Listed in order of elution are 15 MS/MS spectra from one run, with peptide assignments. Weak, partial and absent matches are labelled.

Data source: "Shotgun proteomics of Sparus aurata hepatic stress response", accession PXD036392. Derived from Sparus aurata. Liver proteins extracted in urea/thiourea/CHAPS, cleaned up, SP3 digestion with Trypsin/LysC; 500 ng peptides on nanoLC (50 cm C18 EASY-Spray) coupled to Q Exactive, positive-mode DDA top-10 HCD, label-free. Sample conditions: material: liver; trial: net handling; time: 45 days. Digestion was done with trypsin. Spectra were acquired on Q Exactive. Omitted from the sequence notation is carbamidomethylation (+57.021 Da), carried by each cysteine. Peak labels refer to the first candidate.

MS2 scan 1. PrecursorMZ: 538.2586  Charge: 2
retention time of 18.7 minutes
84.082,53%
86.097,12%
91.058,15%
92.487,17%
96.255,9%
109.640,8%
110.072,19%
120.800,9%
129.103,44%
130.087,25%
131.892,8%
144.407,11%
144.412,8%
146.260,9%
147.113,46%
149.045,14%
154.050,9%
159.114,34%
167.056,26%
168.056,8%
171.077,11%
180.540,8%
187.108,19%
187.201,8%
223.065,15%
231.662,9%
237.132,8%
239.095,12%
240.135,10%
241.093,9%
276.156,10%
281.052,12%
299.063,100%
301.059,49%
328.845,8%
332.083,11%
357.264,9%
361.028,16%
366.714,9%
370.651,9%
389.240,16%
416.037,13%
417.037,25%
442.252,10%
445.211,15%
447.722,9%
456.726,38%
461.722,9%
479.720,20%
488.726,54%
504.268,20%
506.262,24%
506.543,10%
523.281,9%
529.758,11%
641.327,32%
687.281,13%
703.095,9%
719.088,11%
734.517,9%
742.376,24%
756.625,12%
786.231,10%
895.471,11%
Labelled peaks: 84.082 imm(K-NH3); 86.097 imm(L/I); 110.072 imm(H); 129.103 y1-H2O; 130.087 y1-NH3; 147.113 y1; 159.114 a2; 187.108 b2; 276.156 y2; 389.240 y3; 445.211 y7++; 456.726 y8-CH4SO++; 479.720 y8-H2O++; 488.726 y8++; 504.268 y4; 506.262 precursor-CH4SO++; 641.327 y5; 687.281 b6; 742.376 y6
Best match: VSM(+15.99)THDLEK [almost certain, 99%]

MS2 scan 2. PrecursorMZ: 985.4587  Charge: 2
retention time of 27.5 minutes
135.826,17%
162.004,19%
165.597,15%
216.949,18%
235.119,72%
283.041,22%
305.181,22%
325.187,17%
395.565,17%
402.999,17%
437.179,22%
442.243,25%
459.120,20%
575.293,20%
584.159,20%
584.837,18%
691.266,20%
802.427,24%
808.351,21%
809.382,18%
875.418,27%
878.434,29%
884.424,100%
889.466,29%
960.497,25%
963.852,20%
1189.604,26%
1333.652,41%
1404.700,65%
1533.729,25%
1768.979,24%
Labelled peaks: 235.119 int PH; 305.181 y3; 437.179 b4; 802.427 y8; 875.418 y19-H2O++; 884.424 y19++; 889.466 y9; 960.497 y10; 1189.604 y13; 1333.652 y15; 1404.700 y16; 1533.729 y17
Best match: SDPHEAGSSAAASPTGELSAK [highly likely, 90%]

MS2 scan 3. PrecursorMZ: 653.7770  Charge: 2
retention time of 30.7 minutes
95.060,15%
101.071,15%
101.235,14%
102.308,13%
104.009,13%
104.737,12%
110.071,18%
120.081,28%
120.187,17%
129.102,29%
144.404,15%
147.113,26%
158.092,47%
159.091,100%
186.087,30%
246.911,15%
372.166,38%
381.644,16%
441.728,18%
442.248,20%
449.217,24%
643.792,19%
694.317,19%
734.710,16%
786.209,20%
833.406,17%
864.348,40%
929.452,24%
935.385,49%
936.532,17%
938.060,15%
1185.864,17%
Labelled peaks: 129.102 y1-H2O; 147.113 y1; 158.092 a2; 159.091 imm(W); 186.087 b2; 372.166 b3; 449.217 y4; 864.348 y8; 935.385 y9
Best match: NAWADNADACAK [highly likely, 90%]

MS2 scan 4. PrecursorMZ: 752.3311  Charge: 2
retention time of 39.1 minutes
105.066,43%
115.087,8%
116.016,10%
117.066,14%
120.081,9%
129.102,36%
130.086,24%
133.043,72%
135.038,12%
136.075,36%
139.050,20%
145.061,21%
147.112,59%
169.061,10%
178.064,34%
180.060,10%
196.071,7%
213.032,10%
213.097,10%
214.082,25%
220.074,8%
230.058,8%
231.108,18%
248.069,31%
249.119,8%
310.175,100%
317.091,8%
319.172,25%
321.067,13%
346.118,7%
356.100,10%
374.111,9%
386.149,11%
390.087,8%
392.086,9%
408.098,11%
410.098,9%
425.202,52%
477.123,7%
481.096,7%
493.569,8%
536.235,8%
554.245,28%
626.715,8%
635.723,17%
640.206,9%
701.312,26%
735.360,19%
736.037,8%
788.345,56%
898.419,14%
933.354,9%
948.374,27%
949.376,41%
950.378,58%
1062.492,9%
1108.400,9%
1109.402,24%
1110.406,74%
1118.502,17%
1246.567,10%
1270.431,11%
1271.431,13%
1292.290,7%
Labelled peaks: 133.043 a1; 136.075 imm(Y); 319.172 y3; 386.149 b3; 735.360 y7; 898.419 y8; 1118.502 y10; 1246.567 y11
Best match: CPQGYYTTVDGSR [highly likely, 90%]

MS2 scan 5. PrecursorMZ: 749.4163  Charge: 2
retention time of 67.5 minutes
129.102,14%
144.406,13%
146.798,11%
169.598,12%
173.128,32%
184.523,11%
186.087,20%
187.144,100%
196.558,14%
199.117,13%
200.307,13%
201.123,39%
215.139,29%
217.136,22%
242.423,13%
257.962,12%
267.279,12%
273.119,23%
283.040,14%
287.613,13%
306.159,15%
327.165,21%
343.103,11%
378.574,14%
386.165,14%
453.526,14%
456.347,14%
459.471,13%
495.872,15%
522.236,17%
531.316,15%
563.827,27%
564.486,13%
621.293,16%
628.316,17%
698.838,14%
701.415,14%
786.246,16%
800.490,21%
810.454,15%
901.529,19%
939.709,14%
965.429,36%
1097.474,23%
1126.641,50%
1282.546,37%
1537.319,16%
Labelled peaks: 129.102 y1-H2O; 173.128 a2; 201.123 b2; 273.119 int TGN; 327.165 int PGAT; 531.316 y5; 563.827 y12++; 701.415 y7; 800.490 y8; 901.529 y9; 1126.641 y12
Best match: VTGNPGATVGLVAVDK [highly likely, 90%]

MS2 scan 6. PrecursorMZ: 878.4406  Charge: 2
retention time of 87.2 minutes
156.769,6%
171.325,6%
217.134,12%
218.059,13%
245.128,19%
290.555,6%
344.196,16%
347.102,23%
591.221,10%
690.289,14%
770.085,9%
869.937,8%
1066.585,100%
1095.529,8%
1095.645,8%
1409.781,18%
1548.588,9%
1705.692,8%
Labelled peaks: 217.134 int PF-CO; 218.059 b2; 245.128 int PF; 344.196 int PFV; 347.102 b3; 591.221 b5; 690.289 b6; 1066.585 y10; 1409.781 y13
Best match: CGEPFVPTTVAPEPVR [highly likely, 90%]

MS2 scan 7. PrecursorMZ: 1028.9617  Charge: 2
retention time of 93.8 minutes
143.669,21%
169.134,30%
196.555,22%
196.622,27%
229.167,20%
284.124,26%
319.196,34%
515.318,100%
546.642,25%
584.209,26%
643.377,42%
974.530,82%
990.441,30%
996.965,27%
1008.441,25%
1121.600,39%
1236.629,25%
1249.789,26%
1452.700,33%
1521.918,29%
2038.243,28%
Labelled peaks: 284.124 b3; 319.196 y3; 515.318 y5; 643.377 y7; 974.530 y10; 996.965 precursor-CH4SO++; 1121.600 y11; 1236.629 y12; 1452.700 y14
Best match: APDM(+15.99)SSSEDFPSFGAPVATK [highly likely, 90%]

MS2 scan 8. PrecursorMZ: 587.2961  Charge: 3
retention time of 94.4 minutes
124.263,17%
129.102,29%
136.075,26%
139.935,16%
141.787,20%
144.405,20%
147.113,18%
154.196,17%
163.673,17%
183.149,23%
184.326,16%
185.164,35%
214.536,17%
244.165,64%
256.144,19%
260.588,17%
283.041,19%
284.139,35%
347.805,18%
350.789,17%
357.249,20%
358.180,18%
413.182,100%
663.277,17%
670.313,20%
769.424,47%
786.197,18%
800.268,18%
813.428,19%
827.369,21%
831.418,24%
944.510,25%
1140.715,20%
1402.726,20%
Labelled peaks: 129.102 y1-H2O; 147.113 y1; 244.165 y2; 357.249 y3; 358.180 b3; 413.182 int PWE; 769.424 y6
Best match: M(+15.99)PLKDDFQPWEIPK [highly likely, 90%]

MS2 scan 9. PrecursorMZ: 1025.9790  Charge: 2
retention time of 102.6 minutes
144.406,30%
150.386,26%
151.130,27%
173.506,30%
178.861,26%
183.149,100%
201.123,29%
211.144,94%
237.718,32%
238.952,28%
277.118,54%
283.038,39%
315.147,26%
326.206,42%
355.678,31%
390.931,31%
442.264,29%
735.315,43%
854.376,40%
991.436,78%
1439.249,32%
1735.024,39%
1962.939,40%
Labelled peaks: 201.123 b2; 211.144 y2-H2O; 326.206 y3; 735.315 b6; 854.376 b15-H2O++
Best match: VTFEEEPGKDVYDESPLP [about even, 60%]; alternatively other [about even, 40%]

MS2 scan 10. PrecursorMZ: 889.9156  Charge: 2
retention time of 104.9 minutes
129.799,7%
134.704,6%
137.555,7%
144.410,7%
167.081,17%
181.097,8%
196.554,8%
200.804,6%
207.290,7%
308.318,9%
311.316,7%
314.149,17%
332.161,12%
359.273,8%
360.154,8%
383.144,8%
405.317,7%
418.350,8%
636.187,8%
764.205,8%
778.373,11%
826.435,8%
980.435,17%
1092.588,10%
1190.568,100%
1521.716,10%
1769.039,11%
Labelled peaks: 314.149 int PSF-H2O; 332.161 int PSF; 778.373 y6; 980.435 y8; 1190.568 y10; 1521.716 y13
Best match: AGEPSFPLSDEEMTIR [highly likely, 90%]

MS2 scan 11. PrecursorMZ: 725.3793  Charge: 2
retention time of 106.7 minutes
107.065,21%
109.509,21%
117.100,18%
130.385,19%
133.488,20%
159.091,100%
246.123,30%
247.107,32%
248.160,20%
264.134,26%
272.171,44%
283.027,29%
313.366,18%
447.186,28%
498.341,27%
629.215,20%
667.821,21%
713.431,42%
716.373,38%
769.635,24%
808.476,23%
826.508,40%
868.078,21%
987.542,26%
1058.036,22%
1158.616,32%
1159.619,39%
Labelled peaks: 264.134 a2; 272.171 y2; 447.186 b4-NH3; 498.341 y4; 713.431 y6; 716.373 precursor-H2O++; 826.508 y7; 1158.616 y10; 1159.619 y10 13C
Best match: QYATCLSQLLPR [highly likely, 90%]

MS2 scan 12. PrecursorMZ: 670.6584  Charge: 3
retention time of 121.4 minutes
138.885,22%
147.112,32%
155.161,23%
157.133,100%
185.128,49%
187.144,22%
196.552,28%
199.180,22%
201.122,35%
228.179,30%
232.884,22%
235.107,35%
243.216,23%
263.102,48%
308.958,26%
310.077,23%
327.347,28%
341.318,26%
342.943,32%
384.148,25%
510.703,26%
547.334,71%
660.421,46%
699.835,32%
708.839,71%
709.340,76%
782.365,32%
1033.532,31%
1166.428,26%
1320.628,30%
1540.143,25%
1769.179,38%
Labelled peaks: 147.112 y1; 157.133 a2; 185.128 b2; 235.107 int FD-CO; 263.102 int FD; 384.148 int PGND; 547.334 y4; 660.421 y5; 699.835 y12-H2O++; 708.839 y12++; 709.340 y12++ 13C; 1033.532 y8
Best match: ALFDFPGNDEEDLPFRK [highly likely, 90%]

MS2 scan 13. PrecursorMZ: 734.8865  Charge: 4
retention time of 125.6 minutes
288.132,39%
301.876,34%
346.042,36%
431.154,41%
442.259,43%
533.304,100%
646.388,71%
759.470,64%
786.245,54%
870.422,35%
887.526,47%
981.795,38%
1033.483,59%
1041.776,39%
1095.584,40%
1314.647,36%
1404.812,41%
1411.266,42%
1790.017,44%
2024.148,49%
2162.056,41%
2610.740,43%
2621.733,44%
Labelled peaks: 533.304 y5; 646.388 y6; 759.470 y7; 887.526 y8; 1033.483 b9
Best match: TVEHGFPHQPSALSYSPTLQLLSIGTR [about even, 60%]; alternatively other [about even, 40%]

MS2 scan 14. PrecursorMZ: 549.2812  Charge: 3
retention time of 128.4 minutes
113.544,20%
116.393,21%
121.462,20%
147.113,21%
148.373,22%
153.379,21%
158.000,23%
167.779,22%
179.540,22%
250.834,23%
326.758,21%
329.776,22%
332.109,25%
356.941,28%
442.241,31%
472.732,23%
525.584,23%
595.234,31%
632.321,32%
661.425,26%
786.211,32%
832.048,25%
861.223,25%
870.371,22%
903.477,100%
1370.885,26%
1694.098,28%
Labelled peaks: 147.113 y1; 332.109 b3; 632.321 y5; 903.477 y8
Best match: SEDANLIASLQDELK [highly likely, 90%]

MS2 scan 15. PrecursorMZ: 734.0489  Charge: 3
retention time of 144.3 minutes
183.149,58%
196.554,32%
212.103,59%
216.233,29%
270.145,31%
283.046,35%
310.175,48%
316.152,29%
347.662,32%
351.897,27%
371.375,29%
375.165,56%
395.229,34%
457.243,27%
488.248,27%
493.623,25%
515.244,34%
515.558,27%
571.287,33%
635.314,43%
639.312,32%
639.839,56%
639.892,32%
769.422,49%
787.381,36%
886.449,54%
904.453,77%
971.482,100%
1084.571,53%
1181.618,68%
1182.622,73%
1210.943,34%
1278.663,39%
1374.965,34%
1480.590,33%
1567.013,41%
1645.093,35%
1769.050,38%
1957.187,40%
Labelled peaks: 310.175 y2; 316.152 int ISD; 375.165 int PNY; 395.229 int SPPI; 457.243 y3; 488.248 int PNYL; 635.314 b5; 639.312 y5-NH3; 639.839 y11++; 769.422 y6; 904.453 b8-H2O; 971.482 y8; 1084.571 y9; 1181.618 y10; 1182.622 y10 13C; 1278.663 y11
Best match: FPNYLTVSPPISDLQAFYK [highly likely, 90%]